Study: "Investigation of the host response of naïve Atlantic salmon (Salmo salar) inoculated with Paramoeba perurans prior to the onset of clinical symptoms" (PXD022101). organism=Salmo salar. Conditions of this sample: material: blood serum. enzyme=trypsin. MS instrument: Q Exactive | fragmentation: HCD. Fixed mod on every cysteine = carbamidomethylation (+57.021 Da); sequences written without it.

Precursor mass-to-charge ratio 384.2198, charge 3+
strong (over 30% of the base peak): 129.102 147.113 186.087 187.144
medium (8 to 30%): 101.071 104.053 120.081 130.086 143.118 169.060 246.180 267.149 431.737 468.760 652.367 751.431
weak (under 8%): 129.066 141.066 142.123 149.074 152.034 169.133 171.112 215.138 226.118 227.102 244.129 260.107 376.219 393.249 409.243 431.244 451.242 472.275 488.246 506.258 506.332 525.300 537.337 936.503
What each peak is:
m/z 101.071: immonium Q
m/z 129.102: y1-H2O
m/z 130.086: y1-NH3
m/z 143.118: internal LG-CO
m/z 147.113: y1
m/z 171.112: internal LG
m/z 186.087: internal GQ
m/z 187.144: a2
m/z 215.138: b2
m/z 244.129: internal DK
m/z 246.180: y2
m/z 376.219: y6²⁺
m/z 409.243: y3
m/z 431.244: y7-H2O²⁺
m/z 431.737: y7-NH3²⁺
m/z 468.760: y8²⁺
m/z 506.258: internal VDKY
m/z 525.300: y9²⁺
m/z 537.337: y4
m/z 652.367: y5
m/z 751.431: y6
m/z 936.503: y8
Candidate: TLGQVDKYVK
Confidence: confident, 99%
Modified residues: none; Chemical formula: C52H87N13O16; Theoretical neutral mass: 1149.6394 Da; Intensity explained: 73%; Neutral mass: 1149.638 Da